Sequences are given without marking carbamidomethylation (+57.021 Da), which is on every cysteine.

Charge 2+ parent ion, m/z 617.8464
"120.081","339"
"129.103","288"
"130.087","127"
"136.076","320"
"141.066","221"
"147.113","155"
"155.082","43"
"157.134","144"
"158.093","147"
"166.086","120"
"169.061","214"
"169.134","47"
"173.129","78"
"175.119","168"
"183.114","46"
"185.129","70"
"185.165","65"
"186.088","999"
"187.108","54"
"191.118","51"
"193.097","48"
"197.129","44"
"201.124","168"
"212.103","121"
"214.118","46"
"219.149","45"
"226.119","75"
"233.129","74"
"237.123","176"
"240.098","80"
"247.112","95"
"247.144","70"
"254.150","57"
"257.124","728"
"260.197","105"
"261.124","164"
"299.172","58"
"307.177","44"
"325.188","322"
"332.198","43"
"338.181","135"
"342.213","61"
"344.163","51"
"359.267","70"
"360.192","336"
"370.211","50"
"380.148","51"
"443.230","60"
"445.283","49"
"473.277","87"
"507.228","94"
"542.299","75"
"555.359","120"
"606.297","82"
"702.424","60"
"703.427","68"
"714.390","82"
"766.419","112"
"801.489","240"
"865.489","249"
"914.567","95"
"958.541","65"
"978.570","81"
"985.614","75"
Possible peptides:
1. ANAIVM[Oxidation]PYVIK, probability 99%
Elemental formula: C57H95N13O15S | Monoisotopic mass: 1233.6791 Da | Error: -0.7 ppm | Matched intensity: 56% | Bond coverage: 7 of 10 | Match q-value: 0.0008 | Neutral mass: 1233.678 Da
Assigned peaks:
- 147.113: y1
- 260.197: y2
- 359.267: y3
- 766.419: y6
- 865.489: y7
- 978.570: y8
- 186.088: b2
- 257.124: b3
- 370.211: b4
- 129.103: y1-18
- 130.087: y1-17
- 702.424: y6-64
- 801.489: y7-64
- 914.567: y8-64
- 985.614: y9-64
- 169.061: b2-17
- 240.098: b3-17
- 158.093: a2
- 342.213: a4
- 299.172: int(NAI)
- 344.163: int(VM[Oxidation]P)
- 360.192: int(PYV)
- 473.277: int(PYVI)
- 507.228: int(VM[Oxidation]PY)
- 136.076: Y immonium

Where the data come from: Digestion protease: trypsin. Spectra from Q Exactive, fragmentation method HCD.